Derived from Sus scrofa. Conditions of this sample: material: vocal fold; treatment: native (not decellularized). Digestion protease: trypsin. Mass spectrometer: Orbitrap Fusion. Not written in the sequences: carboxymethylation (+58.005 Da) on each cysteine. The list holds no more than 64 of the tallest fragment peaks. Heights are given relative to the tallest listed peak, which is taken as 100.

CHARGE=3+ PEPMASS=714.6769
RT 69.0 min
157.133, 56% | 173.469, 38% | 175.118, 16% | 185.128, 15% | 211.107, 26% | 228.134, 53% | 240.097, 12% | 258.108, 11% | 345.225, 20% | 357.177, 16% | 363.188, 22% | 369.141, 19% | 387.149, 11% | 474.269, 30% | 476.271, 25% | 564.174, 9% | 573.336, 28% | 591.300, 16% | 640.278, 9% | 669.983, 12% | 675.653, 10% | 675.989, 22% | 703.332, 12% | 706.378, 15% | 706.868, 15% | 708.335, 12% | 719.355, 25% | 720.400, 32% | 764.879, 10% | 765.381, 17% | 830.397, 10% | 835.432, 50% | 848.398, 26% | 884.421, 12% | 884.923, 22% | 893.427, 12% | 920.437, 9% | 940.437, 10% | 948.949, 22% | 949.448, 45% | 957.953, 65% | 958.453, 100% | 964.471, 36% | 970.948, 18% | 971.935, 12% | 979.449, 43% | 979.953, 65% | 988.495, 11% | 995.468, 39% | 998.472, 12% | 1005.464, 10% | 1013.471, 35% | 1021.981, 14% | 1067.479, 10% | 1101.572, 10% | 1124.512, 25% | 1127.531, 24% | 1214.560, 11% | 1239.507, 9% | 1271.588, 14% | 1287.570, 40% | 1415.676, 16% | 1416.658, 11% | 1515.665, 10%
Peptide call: VQEQELKYEFEQDLSEK, probability 99%
Modified residues: none
Formula: C94H144N22O35
Calculated mass: 2141.0164 Da
Precursor neutral mass: 2141.009 Da
Residues whose order the peaks leave open: Q4-E5, S15-E16
Ions assigned:
157.133, 56% "unassigned" | 173.469, 38% "unassigned" | 175.118, 16% "unassigned" | 185.128, 15% "unassigned" | 211.107, 26% "b2-NH3" | 228.134, 53% "b2" | 240.097, 12% "int. QE-H2O" | 258.108, 11% "int. QE" | 345.225, 20% "unassigned" | 357.177, 16% "b3" | 363.188, 22% "y3" | 369.141, 19% "int. EQE-H2O" | 387.149, 11% "int. EQE" | 474.269, 30% "unassigned" | 476.271, 25% "y4" | 564.174, 9% "unassigned" | 573.336, 28% "unassigned" | 591.300, 16% "y5" | 640.278, 9% "unassigned" | 669.983, 12% "unassigned" | 675.653, 10% "unassigned" | 675.989, 22% "unassigned" | 703.332, 12% "b11-H2O^2" | 706.378, 15% "unassigned" | 706.868, 15% "unassigned" | 708.335, 12% "y11^2" | 719.355, 25% "y6" | 720.400, 32% "unassigned" | 764.879, 10% "y12^2" | 765.381, 17% "y12^2 isotope" | 830.397, 10% "y7-H2O" | 835.432, 50% "unassigned" | 848.398, 26% "y7" | 884.421, 12% "y14-H2O^2" | 884.923, 22% "y14-NH3^2" | 893.427, 12% "y14^2" | 920.437, 9% "unassigned" | 940.437, 10% "unassigned" | 948.949, 22% "y15-H2O^2" | 949.448, 45% "y15-NH3^2" | 957.953, 65% "y15^2" | 958.453, 100% "y15^2 isotope" | 964.471, 36% "unassigned" | 970.948, 18% "unassigned" | 971.935, 12% "unassigned" | 979.449, 43% "unassigned" | 979.953, 65% "unassigned" | 988.495, 11% "unassigned" | 995.468, 39% "y8" | 998.472, 12% "b16^2" | 1005.464, 10% "unassigned" | 1013.471, 35% "y16-NH3^2" | 1021.981, 14% "y16^2" | 1067.479, 10% "unassigned" | 1101.572, 10% "unassigned" | 1124.512, 25% "y9" | 1127.531, 24% "unassigned" | 1214.560, 11% "unassigned" | 1239.507, 9% "unassigned" | 1271.588, 14% "unassigned" | 1287.570, 40% "y10" | 1415.676, 16% "y11" | 1416.658, 11% "unassigned" | 1515.665, 10% "unassigned"